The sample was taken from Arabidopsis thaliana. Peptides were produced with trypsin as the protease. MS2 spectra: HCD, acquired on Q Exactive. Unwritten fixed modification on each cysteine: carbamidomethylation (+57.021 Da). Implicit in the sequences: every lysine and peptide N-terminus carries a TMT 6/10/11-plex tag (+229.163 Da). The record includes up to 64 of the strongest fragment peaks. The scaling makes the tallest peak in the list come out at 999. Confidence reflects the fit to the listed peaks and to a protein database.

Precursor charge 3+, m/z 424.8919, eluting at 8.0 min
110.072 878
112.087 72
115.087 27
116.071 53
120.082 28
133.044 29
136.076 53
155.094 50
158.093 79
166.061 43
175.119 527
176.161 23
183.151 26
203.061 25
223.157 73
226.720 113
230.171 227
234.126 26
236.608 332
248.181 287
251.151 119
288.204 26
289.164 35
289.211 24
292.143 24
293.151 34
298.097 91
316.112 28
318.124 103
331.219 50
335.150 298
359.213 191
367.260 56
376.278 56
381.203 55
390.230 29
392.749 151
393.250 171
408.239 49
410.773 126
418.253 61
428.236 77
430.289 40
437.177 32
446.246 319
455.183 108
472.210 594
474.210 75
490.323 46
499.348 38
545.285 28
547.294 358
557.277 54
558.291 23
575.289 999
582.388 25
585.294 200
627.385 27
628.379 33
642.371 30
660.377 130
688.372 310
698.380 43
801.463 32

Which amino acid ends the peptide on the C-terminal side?
Residue: arginine (R).

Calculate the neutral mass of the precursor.
(m/z − 1.00728) × 3 = 1271.654 Da.

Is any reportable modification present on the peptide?
No modifications to list.

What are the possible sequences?
  ESELIHCR | 90%

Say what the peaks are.
110.07  immonium H
112.09  immonium R-NH3
133.04  immonium C(cam)
158.09  y(1)-NH3
175.12  y(1)
223.16  IH-CO internal
230.17  whole tag
236.61  y(3)²⁺
251.15  IH internal
293.15  y(4)²⁺
298.10  HC internal
318.12  y(2)-NH3
331.22  a(1)
335.15  y(2)
359.21  b(1)
418.25  a(2)
428.24  b(2)-H2O
446.25  b(2)
455.18  y(3)-NH3
472.21  y(3)
547.29  a(3)
557.28  b(3)-H2O
575.29  b(3)
585.29  y(4)
660.38  a(4)
688.37  b(4)
698.38  y(5)
801.46  b(5)

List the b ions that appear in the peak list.
b1, b2, b3, b4 and b5.